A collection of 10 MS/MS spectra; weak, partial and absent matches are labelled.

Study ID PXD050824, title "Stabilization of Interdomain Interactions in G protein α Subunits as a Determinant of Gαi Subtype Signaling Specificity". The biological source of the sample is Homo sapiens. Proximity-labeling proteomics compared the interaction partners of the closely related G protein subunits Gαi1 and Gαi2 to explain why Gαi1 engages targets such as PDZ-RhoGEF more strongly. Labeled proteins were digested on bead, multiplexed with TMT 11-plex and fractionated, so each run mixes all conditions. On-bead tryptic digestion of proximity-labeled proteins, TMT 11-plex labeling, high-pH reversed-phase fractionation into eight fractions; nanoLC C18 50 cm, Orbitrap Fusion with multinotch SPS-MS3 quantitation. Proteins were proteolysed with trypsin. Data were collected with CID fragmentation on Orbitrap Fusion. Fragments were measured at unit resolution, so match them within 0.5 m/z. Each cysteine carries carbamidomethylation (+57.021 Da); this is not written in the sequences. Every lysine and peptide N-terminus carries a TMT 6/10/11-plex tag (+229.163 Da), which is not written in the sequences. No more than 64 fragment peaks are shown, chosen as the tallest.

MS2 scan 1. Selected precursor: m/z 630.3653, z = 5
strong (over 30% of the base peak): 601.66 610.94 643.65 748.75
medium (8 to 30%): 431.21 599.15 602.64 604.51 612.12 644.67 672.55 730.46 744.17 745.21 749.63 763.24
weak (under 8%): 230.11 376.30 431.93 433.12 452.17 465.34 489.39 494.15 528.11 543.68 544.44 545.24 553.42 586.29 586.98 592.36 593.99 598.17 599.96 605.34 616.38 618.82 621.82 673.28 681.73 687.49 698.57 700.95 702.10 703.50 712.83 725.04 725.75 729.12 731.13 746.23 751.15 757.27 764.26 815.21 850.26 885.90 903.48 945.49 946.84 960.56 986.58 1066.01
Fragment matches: no ion series assigned
Likeliest peptide: unknown
Measured neutral mass: 3146.790 Da

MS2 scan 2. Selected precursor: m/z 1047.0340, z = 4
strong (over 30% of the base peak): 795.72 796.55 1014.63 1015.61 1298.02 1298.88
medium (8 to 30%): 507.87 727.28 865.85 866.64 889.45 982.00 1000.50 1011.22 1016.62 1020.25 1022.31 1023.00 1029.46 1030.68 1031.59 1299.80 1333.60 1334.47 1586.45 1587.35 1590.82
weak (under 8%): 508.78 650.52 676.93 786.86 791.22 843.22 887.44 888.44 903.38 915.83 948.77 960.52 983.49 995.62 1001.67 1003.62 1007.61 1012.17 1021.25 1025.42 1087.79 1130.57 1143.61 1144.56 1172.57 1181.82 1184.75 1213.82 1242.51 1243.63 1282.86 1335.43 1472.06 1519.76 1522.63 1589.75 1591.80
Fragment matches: no ion series assigned
Likeliest peptide: unknown
Measured neutral mass: 4184.107 Da

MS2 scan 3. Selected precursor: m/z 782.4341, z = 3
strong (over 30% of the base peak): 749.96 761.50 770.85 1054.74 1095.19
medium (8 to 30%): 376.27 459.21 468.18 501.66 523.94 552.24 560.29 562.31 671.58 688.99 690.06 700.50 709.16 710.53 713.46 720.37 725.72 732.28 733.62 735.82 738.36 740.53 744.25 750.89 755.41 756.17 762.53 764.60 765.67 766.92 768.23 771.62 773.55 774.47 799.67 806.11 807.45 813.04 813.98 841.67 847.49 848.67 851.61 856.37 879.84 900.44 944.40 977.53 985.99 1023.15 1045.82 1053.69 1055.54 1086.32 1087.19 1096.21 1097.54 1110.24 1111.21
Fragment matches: no ion series assigned
Likeliest peptide: no peptide assigned
Measured neutral mass: 2344.280 Da

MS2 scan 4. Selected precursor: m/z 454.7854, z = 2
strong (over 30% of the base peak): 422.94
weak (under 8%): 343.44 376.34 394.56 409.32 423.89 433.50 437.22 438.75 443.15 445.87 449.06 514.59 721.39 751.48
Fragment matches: no ion series assigned
Likeliest peptide: unassigned
Measured neutral mass: 907.556 Da

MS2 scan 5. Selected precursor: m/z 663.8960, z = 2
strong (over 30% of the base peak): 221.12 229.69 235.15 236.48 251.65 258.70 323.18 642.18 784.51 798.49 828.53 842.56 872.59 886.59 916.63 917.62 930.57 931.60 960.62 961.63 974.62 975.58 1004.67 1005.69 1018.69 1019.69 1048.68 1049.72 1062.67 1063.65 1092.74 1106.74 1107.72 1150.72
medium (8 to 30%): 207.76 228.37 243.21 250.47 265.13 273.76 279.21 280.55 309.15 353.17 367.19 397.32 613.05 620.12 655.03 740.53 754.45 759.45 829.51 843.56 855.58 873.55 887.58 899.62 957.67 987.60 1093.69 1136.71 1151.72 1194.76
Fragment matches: no ion series assigned
Likeliest peptide: unidentified
Measured neutral mass: 1325.777 Da

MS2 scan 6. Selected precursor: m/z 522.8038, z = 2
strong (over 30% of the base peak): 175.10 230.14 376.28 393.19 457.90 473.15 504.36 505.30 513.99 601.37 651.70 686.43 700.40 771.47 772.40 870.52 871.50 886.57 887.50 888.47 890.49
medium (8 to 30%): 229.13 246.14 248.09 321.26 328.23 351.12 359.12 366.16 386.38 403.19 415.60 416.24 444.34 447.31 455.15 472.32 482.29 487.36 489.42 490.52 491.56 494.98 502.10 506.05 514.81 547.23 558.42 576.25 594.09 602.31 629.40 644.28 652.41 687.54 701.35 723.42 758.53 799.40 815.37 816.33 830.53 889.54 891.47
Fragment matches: 513.99 prec-H2O^2, 771.47 b6, 870.52 b7, 700.40 b5, 686.43 y7, 772.40 b6 M+1, 175.10 y1, 601.37 b4, 359.12 b1, 687.54 y7 M+1, 701.35 b5 M+1, 444.34 y4, 602.31 b4 M+1, 328.23 y3-NH3, 416.24 b2, 629.40 y6
Likeliest peptide: EGNAVAVR [0.80]
Measured neutral mass: 1043.593 Da

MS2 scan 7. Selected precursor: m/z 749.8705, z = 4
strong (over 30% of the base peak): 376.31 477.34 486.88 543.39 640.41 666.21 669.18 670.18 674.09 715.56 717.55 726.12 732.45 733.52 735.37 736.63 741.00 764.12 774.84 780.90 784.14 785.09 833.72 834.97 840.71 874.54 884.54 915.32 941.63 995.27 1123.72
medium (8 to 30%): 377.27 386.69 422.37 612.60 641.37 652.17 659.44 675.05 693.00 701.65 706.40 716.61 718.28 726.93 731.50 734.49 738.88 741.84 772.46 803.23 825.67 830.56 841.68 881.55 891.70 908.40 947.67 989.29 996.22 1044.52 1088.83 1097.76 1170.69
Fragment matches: 674.09 b10^2, 640.41 y3, 376.31 y1, 477.34 y2, 772.46 b5, 803.23 b12^2 or y4, 1097.76 b17^2, 738.88 b11^2, 825.67 b6-H2O or y11^2, 659.44 b4, 377.27 y1 M+1
Likeliest peptide: TSQLLAELNFEEDEEDTYYTK [0.90]
Modified residues: only the fixed ones
Chemical formula: C127[13C]8H204N26[15N]2O48
Calculated monoisotopic mass: 2995.4592 Da
From protein: Regulator of nonsense transcripts 1 (UPF1, Q92900)
Residues: 96-116
Measured neutral mass: 2995.453 Da

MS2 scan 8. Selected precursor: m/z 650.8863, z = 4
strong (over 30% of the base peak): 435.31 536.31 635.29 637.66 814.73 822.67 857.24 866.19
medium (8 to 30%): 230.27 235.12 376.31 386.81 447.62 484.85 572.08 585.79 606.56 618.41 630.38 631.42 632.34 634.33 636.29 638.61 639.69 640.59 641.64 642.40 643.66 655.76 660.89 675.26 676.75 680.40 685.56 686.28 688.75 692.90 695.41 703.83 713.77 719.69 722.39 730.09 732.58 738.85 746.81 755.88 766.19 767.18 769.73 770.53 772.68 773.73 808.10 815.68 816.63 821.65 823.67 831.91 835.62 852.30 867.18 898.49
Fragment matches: no ion series assigned
Likeliest peptide: unassigned
Measured neutral mass: 2599.516 Da

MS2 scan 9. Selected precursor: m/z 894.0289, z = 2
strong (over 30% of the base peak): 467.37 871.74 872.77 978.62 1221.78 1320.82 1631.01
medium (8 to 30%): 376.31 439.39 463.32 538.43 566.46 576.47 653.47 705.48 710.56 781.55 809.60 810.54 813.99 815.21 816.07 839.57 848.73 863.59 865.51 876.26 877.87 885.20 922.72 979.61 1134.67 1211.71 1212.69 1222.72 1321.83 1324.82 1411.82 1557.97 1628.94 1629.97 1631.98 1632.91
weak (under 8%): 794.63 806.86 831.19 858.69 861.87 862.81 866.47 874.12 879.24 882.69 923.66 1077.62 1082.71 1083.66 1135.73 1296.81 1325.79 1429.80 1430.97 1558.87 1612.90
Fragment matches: no ion series assigned
Likeliest peptide: no reliable match
Measured neutral mass: 1786.043 Da

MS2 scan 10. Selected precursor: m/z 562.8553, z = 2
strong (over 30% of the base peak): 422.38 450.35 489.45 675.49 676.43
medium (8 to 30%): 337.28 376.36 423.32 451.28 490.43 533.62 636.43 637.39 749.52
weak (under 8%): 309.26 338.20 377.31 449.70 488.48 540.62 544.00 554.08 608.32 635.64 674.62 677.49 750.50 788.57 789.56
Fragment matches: 309.26 y5-H2O^2
Likeliest peptide: FLFILSR [0.30]; else FLFLLSR [0.30]
I/L variants: identical fragment masses.
Measured neutral mass: 1123.696 Da